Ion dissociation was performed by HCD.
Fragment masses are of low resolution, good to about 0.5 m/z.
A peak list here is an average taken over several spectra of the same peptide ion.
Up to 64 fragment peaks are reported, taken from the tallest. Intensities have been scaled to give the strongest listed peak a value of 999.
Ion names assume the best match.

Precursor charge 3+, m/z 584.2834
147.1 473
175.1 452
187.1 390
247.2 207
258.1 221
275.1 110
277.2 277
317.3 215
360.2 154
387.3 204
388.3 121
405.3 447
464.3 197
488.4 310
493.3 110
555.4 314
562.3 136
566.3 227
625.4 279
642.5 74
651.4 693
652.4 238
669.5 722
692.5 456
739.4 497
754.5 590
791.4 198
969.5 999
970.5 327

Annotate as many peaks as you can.
147.1 y1+
317.3 y3+
464.3 y4+
739.4 y6+
969.5 y8+
405.3 b3+
669.5 b5+
275.1 b2-NH3+
387.3 b3-H2O+
651.4 b5-H2O+
555.4 b9-H2O++
754.5 a6+
970.5 y8+ iso1

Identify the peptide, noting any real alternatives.
  KYIYTIDDDC[Carbamidomethyl]FVAK (0.99)

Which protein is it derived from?
Probable UDP-arabinopyranose mutase 1 (UPTG, P80607), residues 104 to 117.